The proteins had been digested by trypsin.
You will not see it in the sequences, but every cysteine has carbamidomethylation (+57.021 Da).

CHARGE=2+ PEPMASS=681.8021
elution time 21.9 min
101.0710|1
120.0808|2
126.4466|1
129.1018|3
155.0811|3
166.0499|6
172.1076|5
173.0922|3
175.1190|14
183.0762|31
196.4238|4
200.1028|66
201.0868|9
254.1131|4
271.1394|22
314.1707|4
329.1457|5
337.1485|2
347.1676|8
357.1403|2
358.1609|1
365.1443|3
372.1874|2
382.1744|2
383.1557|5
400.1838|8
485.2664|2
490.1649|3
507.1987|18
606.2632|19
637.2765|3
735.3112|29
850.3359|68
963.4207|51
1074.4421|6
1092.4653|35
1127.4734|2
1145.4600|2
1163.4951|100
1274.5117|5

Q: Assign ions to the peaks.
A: imm Q at 101.07, a_2 at 172.11, int. AE-28 at 173.09, y_1 at 175.12, b_2-17 at 183.08, b_2 at 200.10, int. AE at 201.09, b_3-17 at 254.11, b_3 at 271.14, int. AEI at 314.17, int. QAE at 329.15, y_3 at 347.17, int. EID at 358.16, a_4 at 372.19, b_4-18 at 382.17, b_4-17 at 383.16, b_4 at 400.18, y_4 at 507.20, y_5 at 606.26, y_11-18^2 at 637.28, y_6 at 735.31, y_7 at 850.34, y_8 at 963.42, y_9-18 at 1074.44, y_9 at 1092.47, y_10 at 1163.50

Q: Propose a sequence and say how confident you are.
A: AQAEIDEVCGDR (99%)

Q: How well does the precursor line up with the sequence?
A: Taking 681.8013 as the calculated m/z, the error equals +1.1 ppm.